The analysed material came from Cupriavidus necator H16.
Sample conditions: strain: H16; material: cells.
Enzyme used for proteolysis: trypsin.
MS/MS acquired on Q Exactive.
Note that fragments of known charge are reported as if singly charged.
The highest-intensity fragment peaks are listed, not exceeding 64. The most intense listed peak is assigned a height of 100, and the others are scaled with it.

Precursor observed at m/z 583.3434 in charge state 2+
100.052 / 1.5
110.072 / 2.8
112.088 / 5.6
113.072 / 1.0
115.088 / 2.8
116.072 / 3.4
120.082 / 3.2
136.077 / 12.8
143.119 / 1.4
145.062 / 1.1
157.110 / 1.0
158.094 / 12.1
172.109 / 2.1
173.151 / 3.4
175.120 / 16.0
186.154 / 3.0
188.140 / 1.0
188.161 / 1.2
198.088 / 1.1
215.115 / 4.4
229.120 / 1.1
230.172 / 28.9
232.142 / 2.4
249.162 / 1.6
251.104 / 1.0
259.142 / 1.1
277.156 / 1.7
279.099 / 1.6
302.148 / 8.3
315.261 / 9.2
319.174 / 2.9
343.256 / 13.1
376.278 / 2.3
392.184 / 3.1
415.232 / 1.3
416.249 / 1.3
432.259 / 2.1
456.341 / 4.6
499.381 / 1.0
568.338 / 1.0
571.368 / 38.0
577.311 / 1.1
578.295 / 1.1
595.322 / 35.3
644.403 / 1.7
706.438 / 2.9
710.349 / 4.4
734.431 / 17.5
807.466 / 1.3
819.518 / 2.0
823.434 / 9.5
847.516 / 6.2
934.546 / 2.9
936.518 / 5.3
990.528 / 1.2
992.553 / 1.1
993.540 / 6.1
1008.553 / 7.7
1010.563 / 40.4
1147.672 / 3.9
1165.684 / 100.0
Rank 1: [TMT6plex]-LLDYLSGR, 99%
Modified residues: a TMT 6/10/11-plex tag on the N-terminus
Precursor mass error: +1.4 ppm
Explained intensity: 78%
Backbone bonds with an ion: 7 of 7
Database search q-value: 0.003
Protein's organism: Cupriavidus necator
Precursor neutral mass: 1164.672 Da
Order not fixed by the main ion series: none
Matched peaks: 175.120 y_1 +R, 232.142 y_2 +G, 319.174 y_3 +S, 432.259 y_4 +L, 595.322 y_5 +Y, 710.349 y_6 +D, 823.434 y_7 +L, 343.256 b_1 +[TMT6plex]-L, 456.341 b_2 +L, 571.368 b_3 +D, 734.431 b_4 +Y, 847.516 b_5 +L, 934.546 b_6 +S, 157.110 y_1-H2O, 158.094 y_1-NH3, 215.115 y_2-NH3, 302.148 y_3-NH3, 415.232 y_4-NH3, 577.311 y_5-H2O, 578.295 y_5-NH3, 315.261 a_1, 706.438 a_4, 819.518 a_5, 1165.684 precursor, 145.062 int(SG), 229.120 int(LD), 249.162 int(YL-CO), 251.104 int(DY-CO), 277.156 int(YL), 279.099 int(DY), 392.184 int(LDY), 112.088 imm. R-NH3, 136.077 imm. Y, 230.172 tag ion